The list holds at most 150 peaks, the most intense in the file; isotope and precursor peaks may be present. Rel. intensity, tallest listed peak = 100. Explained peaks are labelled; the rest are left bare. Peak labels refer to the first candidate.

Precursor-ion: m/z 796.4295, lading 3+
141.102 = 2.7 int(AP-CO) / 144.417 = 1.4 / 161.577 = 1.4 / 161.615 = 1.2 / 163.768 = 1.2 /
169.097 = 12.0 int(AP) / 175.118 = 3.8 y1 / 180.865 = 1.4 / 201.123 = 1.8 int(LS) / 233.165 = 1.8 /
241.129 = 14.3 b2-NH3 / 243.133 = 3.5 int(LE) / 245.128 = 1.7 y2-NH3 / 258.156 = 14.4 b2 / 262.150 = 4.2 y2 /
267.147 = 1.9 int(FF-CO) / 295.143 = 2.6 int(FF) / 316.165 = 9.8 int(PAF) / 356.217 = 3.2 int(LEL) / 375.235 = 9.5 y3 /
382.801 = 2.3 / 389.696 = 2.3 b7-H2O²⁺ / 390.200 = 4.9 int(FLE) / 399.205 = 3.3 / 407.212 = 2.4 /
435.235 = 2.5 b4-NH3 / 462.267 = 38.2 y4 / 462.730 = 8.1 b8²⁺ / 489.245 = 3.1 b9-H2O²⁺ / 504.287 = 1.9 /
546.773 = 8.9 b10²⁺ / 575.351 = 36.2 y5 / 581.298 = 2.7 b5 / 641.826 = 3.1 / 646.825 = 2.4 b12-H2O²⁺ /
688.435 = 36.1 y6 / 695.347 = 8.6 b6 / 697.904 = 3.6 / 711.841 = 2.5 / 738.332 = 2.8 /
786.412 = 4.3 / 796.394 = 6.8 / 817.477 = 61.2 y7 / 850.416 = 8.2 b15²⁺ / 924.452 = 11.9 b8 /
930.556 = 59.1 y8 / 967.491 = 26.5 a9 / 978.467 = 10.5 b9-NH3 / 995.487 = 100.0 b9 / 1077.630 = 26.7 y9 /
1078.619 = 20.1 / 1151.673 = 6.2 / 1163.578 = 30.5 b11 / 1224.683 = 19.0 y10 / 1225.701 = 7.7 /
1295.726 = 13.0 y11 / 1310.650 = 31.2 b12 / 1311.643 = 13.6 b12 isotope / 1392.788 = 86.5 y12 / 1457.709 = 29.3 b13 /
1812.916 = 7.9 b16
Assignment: TRPPENTQAPAFFLELLSLSR, firm, 99%
Precursor mass error: +0.9 ppm; Matched intensity: 91%; Bond coverage: 16 of 20; From protein: Serine/threonine-protein kinase/endoribonuclease IRE2 (ERN2, Q76MJ5); Location: 387-407; Organism: Homo sapiens

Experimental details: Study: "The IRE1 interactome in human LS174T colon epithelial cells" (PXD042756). Sample source (organism): Homo sapiens. Experimental condition: strain: LS174T; material: colon epithelial cell line. The peptides come from proteins digested with trypsin. Instrument | Q Exactive. Charge deconvolution was applied to those fragments whose charge was readable.